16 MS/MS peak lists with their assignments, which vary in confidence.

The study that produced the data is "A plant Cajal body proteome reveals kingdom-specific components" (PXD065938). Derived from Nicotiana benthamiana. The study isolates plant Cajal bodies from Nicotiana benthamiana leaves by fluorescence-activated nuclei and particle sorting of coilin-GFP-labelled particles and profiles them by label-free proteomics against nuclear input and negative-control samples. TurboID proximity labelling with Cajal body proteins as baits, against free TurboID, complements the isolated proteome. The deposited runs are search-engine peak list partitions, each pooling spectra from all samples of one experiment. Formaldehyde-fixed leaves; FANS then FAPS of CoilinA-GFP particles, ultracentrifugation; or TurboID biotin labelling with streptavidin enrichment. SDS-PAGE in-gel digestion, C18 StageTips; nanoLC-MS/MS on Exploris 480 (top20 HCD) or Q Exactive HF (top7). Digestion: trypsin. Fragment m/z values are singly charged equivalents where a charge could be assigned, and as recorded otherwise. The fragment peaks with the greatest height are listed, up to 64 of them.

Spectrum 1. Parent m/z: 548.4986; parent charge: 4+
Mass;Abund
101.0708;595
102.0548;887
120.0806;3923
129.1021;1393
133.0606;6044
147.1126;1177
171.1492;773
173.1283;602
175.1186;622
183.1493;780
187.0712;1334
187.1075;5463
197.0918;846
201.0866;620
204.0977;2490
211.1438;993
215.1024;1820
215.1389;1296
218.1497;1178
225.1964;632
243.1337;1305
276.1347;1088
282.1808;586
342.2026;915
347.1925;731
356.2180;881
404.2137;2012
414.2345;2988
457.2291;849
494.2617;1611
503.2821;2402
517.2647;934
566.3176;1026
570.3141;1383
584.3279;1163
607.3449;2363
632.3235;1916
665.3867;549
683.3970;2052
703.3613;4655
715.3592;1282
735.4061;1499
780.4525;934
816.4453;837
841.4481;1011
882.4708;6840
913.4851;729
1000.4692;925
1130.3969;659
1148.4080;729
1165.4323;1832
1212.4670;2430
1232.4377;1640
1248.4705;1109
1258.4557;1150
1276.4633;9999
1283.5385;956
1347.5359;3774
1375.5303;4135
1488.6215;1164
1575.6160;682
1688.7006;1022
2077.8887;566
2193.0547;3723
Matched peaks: 147.1126 is y1 +K; 218.1497 is y2 +A; 347.1925 is y3 +E; 404.2137 is y4 +G; 503.2821 is y5 +V; 632.3235 is y6 +E; 703.3613 is y7 +A; 816.4453 is y8 +L; 2077.8887 is y19; 211.1438 is b2 +LP; 1148.4080 is b10; 1276.4633 is b11 +Q; 1375.5303 is b12 +V; 1488.6215 is b13 +L; 1688.7006 is b15 +AE; 129.1021 is y1-H2O; 1130.3969 is b10-H2O; 1212.4670 is b11-CH4SO; 1258.4557 is b11-H2O; 183.1493 is a2; 1248.4705 is a11; 1347.5359 is a12; 101.0708 is Imm-Q; 102.0548 is Imm-E; 120.0806 is Imm-F
Peptide candidates:
1. LPM(ox)FGC(cam)TDATQVLAEVGEAK, carrying a calcium ion in place of two protons (+37.947 Da) at an undetermined site - 0.90
Protein: Ribulose bisphosphate carboxylase small subunit, chloroplastic (LOC107771723, Q84QE5)

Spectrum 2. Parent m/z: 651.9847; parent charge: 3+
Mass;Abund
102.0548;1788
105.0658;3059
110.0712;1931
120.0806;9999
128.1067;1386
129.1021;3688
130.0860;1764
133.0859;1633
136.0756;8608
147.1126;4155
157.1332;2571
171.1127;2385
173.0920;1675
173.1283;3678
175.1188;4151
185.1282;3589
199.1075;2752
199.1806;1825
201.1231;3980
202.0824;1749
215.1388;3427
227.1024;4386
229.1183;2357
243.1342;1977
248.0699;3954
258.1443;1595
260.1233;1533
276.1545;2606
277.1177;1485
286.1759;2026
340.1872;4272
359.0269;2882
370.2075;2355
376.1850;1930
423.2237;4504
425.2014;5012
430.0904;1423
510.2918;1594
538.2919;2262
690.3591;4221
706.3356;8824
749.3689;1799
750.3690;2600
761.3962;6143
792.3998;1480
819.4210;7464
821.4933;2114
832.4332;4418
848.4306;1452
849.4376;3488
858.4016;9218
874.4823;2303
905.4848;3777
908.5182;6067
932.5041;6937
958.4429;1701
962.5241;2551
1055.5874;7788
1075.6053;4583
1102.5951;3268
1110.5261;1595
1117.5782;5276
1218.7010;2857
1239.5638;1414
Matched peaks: 175.1188 is y1 +R; 690.3591 is y5; 761.3962 is y6 +A; 832.4332 is y7 +A; 1110.5261 is y9 +DY; 1239.5638 is y10 +E; 202.0824 is b2 +SN; 958.4429 is b10; 102.0548 is Imm-E; 136.0756 is Imm-Y
Peptide candidates:
1. SNAAGSLIEDYAAC(cam)LELR isolated at M+1 - 0.90
Residues the ladder does not order: S1-N2, A3-I8, C14-L17

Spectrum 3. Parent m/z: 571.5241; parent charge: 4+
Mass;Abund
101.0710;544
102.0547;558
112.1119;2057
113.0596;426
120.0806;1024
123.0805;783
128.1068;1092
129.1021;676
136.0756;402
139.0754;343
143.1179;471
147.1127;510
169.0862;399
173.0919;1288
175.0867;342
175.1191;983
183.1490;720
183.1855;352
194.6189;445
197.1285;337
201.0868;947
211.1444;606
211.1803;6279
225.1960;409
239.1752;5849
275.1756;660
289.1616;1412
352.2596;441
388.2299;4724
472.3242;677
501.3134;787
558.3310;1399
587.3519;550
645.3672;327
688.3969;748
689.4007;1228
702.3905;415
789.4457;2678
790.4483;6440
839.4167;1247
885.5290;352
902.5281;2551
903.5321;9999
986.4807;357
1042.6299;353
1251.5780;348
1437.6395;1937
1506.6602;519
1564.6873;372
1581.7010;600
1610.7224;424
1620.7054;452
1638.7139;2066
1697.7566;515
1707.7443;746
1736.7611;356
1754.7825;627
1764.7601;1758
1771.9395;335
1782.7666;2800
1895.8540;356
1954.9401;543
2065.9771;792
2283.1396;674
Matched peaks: 175.1191 is y1 +R; 289.1616 is y2 +N; 388.2299 is y3 +V; 194.6189 is y3²⁺; 501.3134 is y4 +L; 558.3310 is y5 +G; 645.3672 is y6 +S; 702.3905 is y7 +G; 1954.9401 is y19; 201.0868 is b2 +AE; 1251.5780 is b11; 1437.6395 is b13 +AD; 1581.7010 is b15 +SG; 1638.7139 is b16 +G; 1782.7666 is b18 +SG; 1895.8540 is b19 +L; 2065.9771 is y20-NH3; 1506.6602 is b14-H2O; 1620.7054 is b16-H2O; 1707.7443 is b17-H2O; 1764.7601 is b18-H2O; 173.0919 is a2; 1610.7224 is a16; 1754.7825 is a18; 101.0710 is Imm-Q; 102.0547 is Imm-E
Peptide candidates:
1. AEQLITEVLSEADSGGSGLVNR with a calcium ion in place of two protons (+37.947 Da) (unlocalised) - 0.90

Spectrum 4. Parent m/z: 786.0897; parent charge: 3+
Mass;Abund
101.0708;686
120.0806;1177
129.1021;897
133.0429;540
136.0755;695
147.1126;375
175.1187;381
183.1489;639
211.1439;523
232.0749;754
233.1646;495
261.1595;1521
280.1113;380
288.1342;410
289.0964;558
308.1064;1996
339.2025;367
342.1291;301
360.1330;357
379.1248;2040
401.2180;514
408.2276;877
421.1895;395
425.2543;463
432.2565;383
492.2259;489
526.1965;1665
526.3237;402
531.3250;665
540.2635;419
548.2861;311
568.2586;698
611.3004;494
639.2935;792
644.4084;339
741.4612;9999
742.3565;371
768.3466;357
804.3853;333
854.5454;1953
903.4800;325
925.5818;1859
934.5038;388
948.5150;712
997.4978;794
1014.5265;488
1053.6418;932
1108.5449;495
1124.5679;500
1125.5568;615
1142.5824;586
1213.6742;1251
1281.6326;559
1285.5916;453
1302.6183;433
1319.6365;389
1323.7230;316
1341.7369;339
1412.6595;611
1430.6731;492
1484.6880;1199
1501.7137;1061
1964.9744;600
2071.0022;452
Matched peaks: 175.1187 is y1 +R; 432.2565 is y4 +LSG; 531.3250 is y5 +V; 644.4084 is y6 +I; 741.4612 is y7 +P; 854.5454 is y8 +L; 925.5818 is y9 +A; 1053.6418 is y10 +Q; 1213.6742 is y11 +C(cam); 1341.7369 is y12 +Q; 804.3853 is b7; 1014.5265 is b9 +PI; 1142.5824 is b10 +Q; 1302.6183 is b11 +C(cam); 1430.6731 is b12 +Q; 1501.7137 is b13 +A; 1323.7230 is y12-H2O; 997.4978 is b9-NH3; 1124.5679 is b10-H2O; 1125.5568 is b10-NH3; 1285.5916 is b11-NH3; 1412.6595 is b12-H2O; 1484.6880 is b13-NH3; 742.3565 is b13-H2O²⁺; 101.0708 is a1; 183.1489 is int(PI-CO); 211.1439 is int(PI); 289.0964 is int(QC(cam)); 339.2025 is int(PIQ); 360.1330 is int(C(cam)QA); 133.0429 is Imm-C(cam); 136.0755 is Imm-Y
Peptide candidates:
1. QGYEKPTPIQC(cam)QALPIVLSGR isolated at M+1 - 0.99
Residues the ladder does not order: Q1-T7, P8-I9, L18-G20

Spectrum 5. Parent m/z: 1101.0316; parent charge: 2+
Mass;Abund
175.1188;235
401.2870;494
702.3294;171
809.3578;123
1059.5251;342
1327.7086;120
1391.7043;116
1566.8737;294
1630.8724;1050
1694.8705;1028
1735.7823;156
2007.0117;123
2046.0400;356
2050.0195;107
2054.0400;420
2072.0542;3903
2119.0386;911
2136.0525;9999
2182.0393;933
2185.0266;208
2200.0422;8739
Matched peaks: 175.1188 is y1 +R; 1391.7043 is y12; 1694.8705 is y14 +FR; 809.3578 is b6; 1327.7086 is y12-CH4SO; 1630.8724 is y14-CH4SO; 2007.0117 is y17-CH4SO; 2200.0422 is p
Peptide candidates:
1. ENFDFRPGMM(ox)SIDLDLKR isolated at M+1 - 0.25
2. ENFDFRPGM(ox)MSIDLDLKR isolated at M+1 - 0.25
3. ENFDFRP(ox)GMMSIDLDLKR isolated at M+1 - 0.05
Same sequence; the site is what is uncertain.

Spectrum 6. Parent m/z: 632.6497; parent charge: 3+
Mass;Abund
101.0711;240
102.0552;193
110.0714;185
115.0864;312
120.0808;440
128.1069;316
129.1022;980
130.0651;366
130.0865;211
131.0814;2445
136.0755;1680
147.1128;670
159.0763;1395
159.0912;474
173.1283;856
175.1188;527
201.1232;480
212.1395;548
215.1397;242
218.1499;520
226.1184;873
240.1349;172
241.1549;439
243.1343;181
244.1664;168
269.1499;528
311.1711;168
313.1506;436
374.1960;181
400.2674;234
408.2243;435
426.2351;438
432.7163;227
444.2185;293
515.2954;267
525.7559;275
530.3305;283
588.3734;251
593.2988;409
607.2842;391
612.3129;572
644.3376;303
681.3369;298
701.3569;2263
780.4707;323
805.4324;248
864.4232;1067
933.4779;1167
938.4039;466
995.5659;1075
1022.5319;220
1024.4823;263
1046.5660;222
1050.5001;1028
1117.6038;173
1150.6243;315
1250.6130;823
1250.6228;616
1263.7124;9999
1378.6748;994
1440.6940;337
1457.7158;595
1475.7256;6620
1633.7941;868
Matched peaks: no assignments
Peptide candidates: no peptide assigned

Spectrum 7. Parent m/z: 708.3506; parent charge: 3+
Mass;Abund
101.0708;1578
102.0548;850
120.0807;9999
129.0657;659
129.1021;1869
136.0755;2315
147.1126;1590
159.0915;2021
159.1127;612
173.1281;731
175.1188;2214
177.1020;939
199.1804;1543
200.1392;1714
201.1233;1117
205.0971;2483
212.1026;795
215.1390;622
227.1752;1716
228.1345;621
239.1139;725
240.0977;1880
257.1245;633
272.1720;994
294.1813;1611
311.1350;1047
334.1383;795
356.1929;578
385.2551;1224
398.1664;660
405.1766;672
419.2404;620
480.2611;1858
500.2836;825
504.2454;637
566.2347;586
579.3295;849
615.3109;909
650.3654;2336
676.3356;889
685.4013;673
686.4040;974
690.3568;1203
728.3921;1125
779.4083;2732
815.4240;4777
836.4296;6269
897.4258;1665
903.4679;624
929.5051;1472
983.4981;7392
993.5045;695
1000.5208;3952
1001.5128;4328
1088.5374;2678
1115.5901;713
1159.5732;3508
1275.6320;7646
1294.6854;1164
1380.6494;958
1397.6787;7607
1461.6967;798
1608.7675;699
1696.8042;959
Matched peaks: 175.1188 is y1 +R; 419.2404 is y3 +PF; 676.3356 is y5 +EQ; 903.4679 is y7 +NI; 1000.5208 is y8 +P; 228.1345 is b2 +NL; 356.1929 is b3 +Q; 983.4981 is y8-NH3; 200.1392 is a2; 101.0708 is Imm-Q; 102.0548 is Imm-E; 120.0807 is Imm-F; 136.0755 is Imm-Y
Peptide candidates:
1. NLQAYNGTLM(ox)PNIEQPFR isolated at M+1 - 0.70
2. NLQAYN(deam)GTLM(ox)PNIEQPFR - 0.10
The 1 Da shift has two readings: isotope or deamidation.

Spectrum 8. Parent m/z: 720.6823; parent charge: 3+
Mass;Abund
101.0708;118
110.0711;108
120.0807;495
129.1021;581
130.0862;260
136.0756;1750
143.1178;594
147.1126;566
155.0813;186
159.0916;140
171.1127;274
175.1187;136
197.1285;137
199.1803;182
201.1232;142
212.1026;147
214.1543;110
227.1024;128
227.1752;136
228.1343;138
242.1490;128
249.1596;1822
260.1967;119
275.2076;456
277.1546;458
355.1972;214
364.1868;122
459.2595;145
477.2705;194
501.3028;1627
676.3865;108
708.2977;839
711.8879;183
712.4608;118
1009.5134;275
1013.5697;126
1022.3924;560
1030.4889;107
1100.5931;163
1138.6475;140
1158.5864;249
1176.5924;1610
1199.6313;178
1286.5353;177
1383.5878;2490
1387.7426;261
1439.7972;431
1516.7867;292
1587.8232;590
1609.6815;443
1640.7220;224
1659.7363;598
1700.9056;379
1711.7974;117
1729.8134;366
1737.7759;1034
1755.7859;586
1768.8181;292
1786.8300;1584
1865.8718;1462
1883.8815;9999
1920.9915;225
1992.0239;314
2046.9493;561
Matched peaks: 147.1126 is y1 +K; 275.2076 is y2 +K; 501.3028 is y4 +PE; 1138.6475 is y11; 1729.8134 is y16; 1786.8300 is y17 +G; 1883.8815 is y18 +P; 2046.9493 is y19 +Y; 277.1546 is b2 +LY; 1022.3924 is b9; 1659.7363 is b16; 129.1021 is y1-H2O; 130.0862 is y1-NH3; 242.1490 is y4-H2O²⁺; 1711.7974 is y16-H2O; 1768.8181 is y17-H2O; 1865.8718 is y18-H2O; 249.1596 is a2; 143.1178 is int(LG-CO); 155.0813 is int(PG); 171.1127 is int(LG); 212.1026 is int(PGG); 227.1024 is int(PE); 355.1972 is int(PEK); 120.0807 is Imm-F; 136.0756 is Imm-Y
Peptide candidates:
1. LYPGGSFFDPLGLAADPEKK with a calcium ion in place of two protons (+37.947 Da) (unlocalised) - 0.40

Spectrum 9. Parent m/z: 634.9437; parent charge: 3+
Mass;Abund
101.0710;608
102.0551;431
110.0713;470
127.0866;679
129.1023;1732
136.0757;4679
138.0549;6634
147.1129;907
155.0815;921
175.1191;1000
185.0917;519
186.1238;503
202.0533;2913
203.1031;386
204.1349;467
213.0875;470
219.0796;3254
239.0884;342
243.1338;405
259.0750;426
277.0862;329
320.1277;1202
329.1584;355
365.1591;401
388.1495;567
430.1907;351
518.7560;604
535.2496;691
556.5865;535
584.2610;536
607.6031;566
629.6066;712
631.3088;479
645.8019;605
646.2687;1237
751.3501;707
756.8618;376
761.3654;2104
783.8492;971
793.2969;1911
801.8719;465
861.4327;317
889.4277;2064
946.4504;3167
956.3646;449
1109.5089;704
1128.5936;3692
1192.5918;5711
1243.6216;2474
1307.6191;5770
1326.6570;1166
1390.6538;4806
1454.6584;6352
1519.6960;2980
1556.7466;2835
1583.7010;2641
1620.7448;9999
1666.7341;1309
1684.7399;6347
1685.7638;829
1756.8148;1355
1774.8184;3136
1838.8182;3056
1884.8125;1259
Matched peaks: 147.1129 is y1 +K; 761.3654 is y6; 889.4277 is y8 +GA; 946.4504 is y9 +G; 1109.5089 is y10 +Y; 430.1907 is b4; 646.2687 is b6 +SE; 793.2969 is b7 +M(ox); 956.3646 is b8 +Y; 129.1023 is y1-H2O; 388.1495 is b7-H2O²⁺; 101.0710 is Imm-Q; 102.0551 is Imm-E; 136.0757 is Imm-Y
Peptide candidates:
1. KDADSEM(ox)YGGADEQLEK isolated at M+1 - 0.90
Residues the ladder does not order: K1-D4, S5-E6, G10-A11, D12-E16

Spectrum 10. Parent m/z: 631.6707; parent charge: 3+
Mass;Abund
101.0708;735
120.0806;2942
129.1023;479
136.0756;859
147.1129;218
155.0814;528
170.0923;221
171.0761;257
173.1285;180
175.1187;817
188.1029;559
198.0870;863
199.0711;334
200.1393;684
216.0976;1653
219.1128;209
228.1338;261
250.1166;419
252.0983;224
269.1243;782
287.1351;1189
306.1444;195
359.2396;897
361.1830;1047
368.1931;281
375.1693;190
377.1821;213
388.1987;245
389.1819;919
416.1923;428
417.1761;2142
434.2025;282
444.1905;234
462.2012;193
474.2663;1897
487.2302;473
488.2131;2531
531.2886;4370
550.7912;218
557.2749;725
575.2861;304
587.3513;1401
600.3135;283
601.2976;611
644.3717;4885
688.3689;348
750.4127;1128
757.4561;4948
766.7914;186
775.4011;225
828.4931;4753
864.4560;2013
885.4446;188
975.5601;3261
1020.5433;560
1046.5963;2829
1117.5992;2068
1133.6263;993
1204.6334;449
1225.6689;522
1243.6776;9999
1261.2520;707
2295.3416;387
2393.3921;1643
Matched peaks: 175.1187 is y1 +R; 361.1830 is y3 +GE; 474.2663 is y4 +I; 587.3513 is y5 +L; 750.4127 is y6 +Y; 864.4560 is y7 +N; 1020.5433 is y9 +GV; 1117.5992 is y10 +P; 1204.6334 is y11 +S; 228.1338 is b2 +NI; 375.1693 is b3 +M(ox); 462.2012 is b4 +S; 575.2861 is b5 +I; 688.3689 is b6 +L; 775.4011 is b7 +S; 287.1351 is y2-NH3; 550.7912 is y10-NH3²⁺; 444.1905 is b4-H2O; 557.2749 is b5-H2O; 200.1393 is a2; 368.1931 is int(PGVN); 377.1821 is int(VNY); 434.2025 is int(GVNY); 136.0756 is Imm-Y
Peptide candidates:
1. NIM(ox)SILSPGVNYLIGER isolated at M+1 - 0.99
Residues the ladder does not order: N1-I2, G9-V10, G15-E16

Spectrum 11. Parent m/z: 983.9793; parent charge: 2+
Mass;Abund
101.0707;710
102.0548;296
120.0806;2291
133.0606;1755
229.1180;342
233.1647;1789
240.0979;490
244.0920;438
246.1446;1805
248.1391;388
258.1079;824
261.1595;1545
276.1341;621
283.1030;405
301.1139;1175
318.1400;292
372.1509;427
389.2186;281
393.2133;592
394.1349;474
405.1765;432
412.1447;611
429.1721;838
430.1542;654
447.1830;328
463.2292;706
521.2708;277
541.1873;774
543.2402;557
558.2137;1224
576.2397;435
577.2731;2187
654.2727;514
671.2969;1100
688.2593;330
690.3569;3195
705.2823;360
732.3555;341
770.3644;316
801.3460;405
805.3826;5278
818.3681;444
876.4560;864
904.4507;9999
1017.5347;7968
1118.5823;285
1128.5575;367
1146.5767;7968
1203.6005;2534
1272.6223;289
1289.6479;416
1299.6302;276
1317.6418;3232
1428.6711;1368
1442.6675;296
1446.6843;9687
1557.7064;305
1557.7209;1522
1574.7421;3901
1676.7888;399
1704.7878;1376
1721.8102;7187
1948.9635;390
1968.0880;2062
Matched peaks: no assignments
Peptide candidates: none found

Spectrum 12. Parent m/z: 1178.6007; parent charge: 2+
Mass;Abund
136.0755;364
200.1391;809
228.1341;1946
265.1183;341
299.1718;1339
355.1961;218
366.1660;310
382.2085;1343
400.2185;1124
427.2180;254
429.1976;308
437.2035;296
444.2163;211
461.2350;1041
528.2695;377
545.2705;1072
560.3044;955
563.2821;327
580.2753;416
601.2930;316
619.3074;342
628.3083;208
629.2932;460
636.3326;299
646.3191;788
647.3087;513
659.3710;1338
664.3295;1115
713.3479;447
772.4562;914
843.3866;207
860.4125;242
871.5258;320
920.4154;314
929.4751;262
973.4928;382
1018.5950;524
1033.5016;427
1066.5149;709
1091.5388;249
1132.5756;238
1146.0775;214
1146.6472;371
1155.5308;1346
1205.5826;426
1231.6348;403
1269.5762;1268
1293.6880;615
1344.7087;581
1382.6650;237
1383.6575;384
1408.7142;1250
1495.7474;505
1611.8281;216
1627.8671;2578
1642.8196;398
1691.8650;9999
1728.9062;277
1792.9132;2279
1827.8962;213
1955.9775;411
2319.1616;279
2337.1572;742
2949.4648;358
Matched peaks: 461.2350 is y4; 560.3044 is y5 +V; 659.3710 is y6 +V; 772.4562 is y7 +I; 871.5258 is y8 +V; 1018.5950 is y9 +F; 1146.6472 is y11 +GA; 1293.6880 is y12 +M(ox); 1408.7142 is y13 +D; 1691.8650 is y16 +PSV; 1792.9132 is y17 +T; 1955.9775 is y18 +Y; 228.1341 is b2 +NL; 299.1718 is b3 +A; 400.2185 is b4 +T; 563.2821 is b5 +Y; 664.3295 is b6 +T; 1344.7087 is y13-CH4SO; 1627.8671 is y16-CH4SO; 1728.9062 is y17-CH4SO; 382.2085 is b4-H2O; 545.2705 is b5-H2O; 646.3191 is b6-H2O; 647.3087 is b6-NH3; 929.4751 is b9-H2O; 200.1391 is a2; 636.3326 is a6; 265.1183 is int(TY); 366.1660 is int(TYT); 437.2035 is int(ATYT); 136.0755 is Imm-Y
Peptide candidates:
1. NLATYTPSVDM(ox)GAFVIVVNAEK isolated at M+1 - 0.99
Residues the ladder does not order: N1-L2, P7-V9, G12-A13, N19-K22

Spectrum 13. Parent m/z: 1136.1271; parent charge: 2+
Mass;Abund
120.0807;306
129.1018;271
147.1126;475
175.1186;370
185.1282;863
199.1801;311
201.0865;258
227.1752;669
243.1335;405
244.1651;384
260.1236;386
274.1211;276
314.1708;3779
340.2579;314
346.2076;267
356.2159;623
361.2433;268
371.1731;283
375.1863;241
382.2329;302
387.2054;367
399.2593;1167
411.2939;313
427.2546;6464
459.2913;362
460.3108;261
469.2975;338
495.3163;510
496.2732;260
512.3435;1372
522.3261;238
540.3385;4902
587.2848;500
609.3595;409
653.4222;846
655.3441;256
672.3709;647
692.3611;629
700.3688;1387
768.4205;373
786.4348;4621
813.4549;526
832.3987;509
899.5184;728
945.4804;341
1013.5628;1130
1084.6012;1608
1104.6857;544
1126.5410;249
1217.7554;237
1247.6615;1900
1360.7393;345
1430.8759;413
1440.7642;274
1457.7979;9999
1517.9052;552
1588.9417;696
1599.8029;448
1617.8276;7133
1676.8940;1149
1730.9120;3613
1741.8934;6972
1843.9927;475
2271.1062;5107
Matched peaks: 147.1126 is y1 +K; 346.2076 is y3 +QA; 459.2913 is y4 +L; 786.4348 is y7 +PTE; 899.5184 is y8 +L; 1013.5628 is y9 +N; 1084.6012 is y10 +A; 1247.6615 is y11 +Y; 1360.7393 is y12 +I; 1457.7979 is y13 +P; 1617.8276 is y14 +C(cam); 1730.9120 is y15 +I; 1843.9927 is y16 +I; 185.1282 is b2 +IA; 314.1708 is b3 +E; 427.2546 is b4 +L; 540.3385 is b5 +I; 653.4222 is b6 +I; 813.4549 is b7 +C(cam); 129.1018 is y1-H2O; 768.4205 is y7-H2O; 1440.7642 is y13-NH3; 522.3261 is b5-H2O; 399.2593 is a4; 512.3435 is a5; 199.1801 is int(LI-CO); 201.0865 is int(AE); 227.1752 is int(LI); 243.1335 is int(EL); 274.1211 is int(IC(cam)); 340.2579 is int(LII); 356.2159 is int(ELI); 371.1731 is int(IC(cam)P); 387.2054 is int(IIC(cam)); 672.3709 is int(PIYANL)
Peptide candidates:
1. IAELIIC(cam)PIYANLPTELQAK isolated at M+1 - 0.99
Residues the ladder does not order: I1-A2, P14-E16, Q18-A19

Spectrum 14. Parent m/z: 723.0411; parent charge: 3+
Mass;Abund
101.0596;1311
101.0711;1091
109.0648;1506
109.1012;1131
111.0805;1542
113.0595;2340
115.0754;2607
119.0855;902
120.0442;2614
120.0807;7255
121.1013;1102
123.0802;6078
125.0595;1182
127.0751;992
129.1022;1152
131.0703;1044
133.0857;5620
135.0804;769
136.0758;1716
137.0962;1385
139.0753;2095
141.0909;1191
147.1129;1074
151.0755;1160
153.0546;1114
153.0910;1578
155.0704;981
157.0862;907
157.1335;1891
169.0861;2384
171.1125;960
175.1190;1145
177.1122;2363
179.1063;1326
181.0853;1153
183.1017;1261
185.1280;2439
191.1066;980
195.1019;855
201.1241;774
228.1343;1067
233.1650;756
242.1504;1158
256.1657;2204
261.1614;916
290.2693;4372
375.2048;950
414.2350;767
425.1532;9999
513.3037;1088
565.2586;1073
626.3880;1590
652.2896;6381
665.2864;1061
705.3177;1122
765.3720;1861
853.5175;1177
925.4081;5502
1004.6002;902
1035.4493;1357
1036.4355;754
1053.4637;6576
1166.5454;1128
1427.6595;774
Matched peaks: 175.1190 is y1 +R; 565.2586 is y5; 652.2896 is y6 +S; 765.3720 is y7 +L; 925.4081 is y8 +C(cam); 1053.4637 is y9 +Q; 1166.5454 is y10 +I; 1427.6595 is y12 +NF; 185.1280 is b2 +IA; 256.1657 is b3 +A; 626.3880 is b7; 853.5175 is b9 +IN; 1035.4493 is y9-H2O; 1036.4355 is y9-NH3; 157.1335 is a2; 375.2048 is int(INF); 101.0711 is Imm-Q; 120.0807 is Imm-F
Peptide candidates:
1. IAALSAVINFIQC(cam)LSSSSER isolated at M+1 - 0.50
2. IAALSAVIN(deam)FIQC(cam)LSSSSER - 0.40
The 1 Da shift has two readings: isotope or deamidation.

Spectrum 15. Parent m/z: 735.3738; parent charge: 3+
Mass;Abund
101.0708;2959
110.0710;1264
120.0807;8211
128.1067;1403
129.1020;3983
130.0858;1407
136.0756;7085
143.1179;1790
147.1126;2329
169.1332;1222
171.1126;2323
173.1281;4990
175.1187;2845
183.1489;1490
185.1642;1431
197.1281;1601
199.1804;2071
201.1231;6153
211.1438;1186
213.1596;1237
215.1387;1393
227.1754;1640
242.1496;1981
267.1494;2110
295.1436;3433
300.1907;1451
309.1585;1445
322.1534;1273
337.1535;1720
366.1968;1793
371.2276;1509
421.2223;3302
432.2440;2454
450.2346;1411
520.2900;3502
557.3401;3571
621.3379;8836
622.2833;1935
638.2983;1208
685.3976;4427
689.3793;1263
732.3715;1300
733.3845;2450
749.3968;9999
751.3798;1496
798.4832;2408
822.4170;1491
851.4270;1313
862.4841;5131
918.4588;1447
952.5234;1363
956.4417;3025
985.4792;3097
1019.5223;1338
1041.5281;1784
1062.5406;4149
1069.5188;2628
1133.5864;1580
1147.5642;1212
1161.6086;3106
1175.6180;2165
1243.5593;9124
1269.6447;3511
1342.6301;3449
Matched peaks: no assignments
Peptide candidates: no peptide assigned

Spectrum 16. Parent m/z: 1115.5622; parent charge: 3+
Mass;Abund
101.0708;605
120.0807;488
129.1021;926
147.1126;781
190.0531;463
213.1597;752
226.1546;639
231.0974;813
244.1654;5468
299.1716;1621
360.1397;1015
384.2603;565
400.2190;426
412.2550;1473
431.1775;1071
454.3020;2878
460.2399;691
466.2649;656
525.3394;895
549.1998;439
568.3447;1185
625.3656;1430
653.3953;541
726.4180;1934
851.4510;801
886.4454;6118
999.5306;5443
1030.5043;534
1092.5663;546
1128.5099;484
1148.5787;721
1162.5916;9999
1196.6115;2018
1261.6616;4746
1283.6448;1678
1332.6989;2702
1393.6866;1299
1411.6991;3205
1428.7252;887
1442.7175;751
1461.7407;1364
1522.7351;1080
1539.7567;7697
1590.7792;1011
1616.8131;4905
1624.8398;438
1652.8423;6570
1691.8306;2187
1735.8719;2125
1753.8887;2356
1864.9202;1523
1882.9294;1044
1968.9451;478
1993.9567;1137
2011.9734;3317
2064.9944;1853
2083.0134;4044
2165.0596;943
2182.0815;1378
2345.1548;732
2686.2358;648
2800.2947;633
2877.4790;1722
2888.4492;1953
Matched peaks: 147.1126 is y1 +K; 244.1654 is y2 +P; 454.3020 is y4 +PL; 568.3447 is y5 +N; 625.3656 is y6 +G; 726.4180 is y7 +T; 886.4454 is y8 +C(cam); 999.5306 is y9 +L; 1162.5916 is y10 +Y; 1261.6616 is y11 +V; 1332.6989 is y12 +A; 1461.7407 is y13 +E; 1590.7792 is y14 +E; 1691.8306 is y15 +T; 299.1716 is b3 +ALN; 412.2550 is b4 +I; 525.3394 is b5 +L; 653.3953 is b6 +Q; 1196.6115 is b11; 1283.6448 is b12 +S; 1411.6991 is b13 +Q; 1539.7567 is b14 +Q; 1652.8423 is b15 +I; 1753.8887 is b16 +T; 1882.9294 is b17 +E; 2011.9734 is b18 +E; 2083.0134 is b19 +A; 2182.0815 is b20 +V; 2345.1548 is b21 +Y; 129.1021 is y1-H2O; 226.1546 is y2-H2O; 1393.6866 is b13-H2O; 1522.7351 is b14-NH3; 1735.8719 is b16-H2O; 1864.9202 is b17-H2O; 1993.9567 is b18-H2O; 2064.9944 is b19-H2O; 2165.0596 is b20-NH3; 384.2603 is a4; 1624.8398 is a15; 231.0974 is int(TE); 360.1397 is int(TEE); 431.1775 is int(TEEA); 101.0708 is Imm-Q
Peptide candidates:
1. ALNILQSTHM(ox)ASQQITEEAVYLC(cam)TGNPLPK isolated at M+1 - 0.98
Residues the ladder does not order: A1-N3, S7-A11, P27-L28